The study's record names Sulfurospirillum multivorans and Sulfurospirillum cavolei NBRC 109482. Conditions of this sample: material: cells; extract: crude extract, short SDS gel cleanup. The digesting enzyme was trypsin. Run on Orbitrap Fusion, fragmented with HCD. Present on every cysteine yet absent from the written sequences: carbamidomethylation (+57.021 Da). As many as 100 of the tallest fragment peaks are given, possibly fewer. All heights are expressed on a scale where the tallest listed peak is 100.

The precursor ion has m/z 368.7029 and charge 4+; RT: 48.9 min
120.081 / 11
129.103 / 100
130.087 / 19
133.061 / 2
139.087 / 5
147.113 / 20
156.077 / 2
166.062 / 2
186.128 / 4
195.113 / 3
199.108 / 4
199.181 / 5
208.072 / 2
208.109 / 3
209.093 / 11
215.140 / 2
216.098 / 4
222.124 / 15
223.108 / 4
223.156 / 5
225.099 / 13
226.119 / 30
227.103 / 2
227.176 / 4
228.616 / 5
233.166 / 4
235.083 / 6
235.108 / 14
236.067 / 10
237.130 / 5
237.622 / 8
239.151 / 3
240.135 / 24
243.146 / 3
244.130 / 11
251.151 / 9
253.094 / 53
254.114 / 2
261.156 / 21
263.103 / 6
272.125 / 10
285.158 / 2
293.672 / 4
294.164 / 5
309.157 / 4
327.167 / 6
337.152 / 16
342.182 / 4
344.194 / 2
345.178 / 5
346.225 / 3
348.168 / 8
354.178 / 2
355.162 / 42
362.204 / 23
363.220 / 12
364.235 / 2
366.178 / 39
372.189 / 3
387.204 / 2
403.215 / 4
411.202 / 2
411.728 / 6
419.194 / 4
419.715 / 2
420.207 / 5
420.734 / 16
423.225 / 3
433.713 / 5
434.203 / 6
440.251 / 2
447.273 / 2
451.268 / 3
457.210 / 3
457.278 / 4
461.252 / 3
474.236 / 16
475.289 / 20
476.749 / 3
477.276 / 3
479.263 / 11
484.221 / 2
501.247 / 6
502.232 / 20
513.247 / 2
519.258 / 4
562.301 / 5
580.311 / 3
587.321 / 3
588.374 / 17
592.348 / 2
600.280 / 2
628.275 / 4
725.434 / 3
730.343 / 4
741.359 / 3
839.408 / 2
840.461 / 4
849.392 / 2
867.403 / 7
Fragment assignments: 147.113 = y1 +K, 261.156 = y2 +N, 362.204 = y3 +T, 475.289 = y4 +L, 588.374 = y5 +L, 725.434 = y6 +H, 363.220 = y6^2+, 840.461 = y7 +D, 420.734 = y7^2+, 477.276 = y8^2+ +I, 372.189 = b3 +QKD, 519.258 = b4 +F, 129.103 = y1-H2O, 130.087 = y1-NH3, 243.146 = y2-H2O, 244.130 = y2-NH3, 345.178 = y3-NH3, 457.278 = y4-H2O, 411.728 = y7-H2O^2+, 239.151 = b2-H2O, 240.135 = b2-NH3, 354.178 = b3-H2O, 355.162 = b3-NH3, 501.247 = b4-H2O, 502.232 = b4-NH3, 730.343 = b6-NH3, 867.403 = b7-NH3, 433.713 = b7-H2O^2+, 434.203 = b7-NH3^2+, 344.194 = a3, 364.235 = internal HLL, 366.178 = internal IDH, 479.263 = internal IDHL, 513.247 = internal FIDH, 120.081 = Imm-F
Peptide call: QKDFIDHLLTNK (99%)
Calculated mass: 1470.7831 Da
Error: -0.4 ppm
Bond coverage: 9 of 11
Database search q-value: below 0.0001
Protein: Fumarate reductase flavoprotein subunit (frdA, A0AA86AJI6)
Residues: 452-463
Neutral mass: 1470.782 Da